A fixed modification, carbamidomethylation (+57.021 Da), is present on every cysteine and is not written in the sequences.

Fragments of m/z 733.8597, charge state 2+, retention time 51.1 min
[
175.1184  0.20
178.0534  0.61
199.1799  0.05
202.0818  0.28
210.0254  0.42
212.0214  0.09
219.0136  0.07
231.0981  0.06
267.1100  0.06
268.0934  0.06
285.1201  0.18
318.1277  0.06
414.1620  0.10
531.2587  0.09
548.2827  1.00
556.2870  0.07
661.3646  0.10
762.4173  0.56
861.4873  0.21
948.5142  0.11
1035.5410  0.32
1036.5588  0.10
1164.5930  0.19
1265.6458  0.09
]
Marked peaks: 175.12 = y1+; 202.08 = b2+; 231.10 = internal TE; 285.12 = b3-H2O+; 318.13 = internal STE; 414.16 = b4-H2O+; 531.26 = y4-NH3+; 548.28 = y4+; 661.36 = y5+; 762.42 = y6+; 861.49 = y7+; 948.51 = y8+; 1035.54 = y9+; 1036.56 = y9+ isotope; 1164.59 = y10+; 1265.65 = y11+
Peptide call: NSTESSVTIPFER
Confidence in the match: 0.99
Modified residues: none
Chemical formula: C62H99N17O24
Calculated mass: 1465.7049 Da
Bonds covered: 9 of 12
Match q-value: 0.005
Neutral mass: 1465.705 Da
Stretches of unproven order: N1-S2, P10-E12

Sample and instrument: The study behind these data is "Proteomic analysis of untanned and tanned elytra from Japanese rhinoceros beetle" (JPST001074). The study asks how the protein composition of the elytra of the Japanese rhinoceros beetle changes during development. Untanned and tanned elytra were compared by proteomics. Proteomic analysis of elytra; LC-MS/MS on a TripleTOF 5600. Recorded for this sample: material: elytra; time: untanned elytra stage; method: TripleTOF 5600. Protease used: trypsin.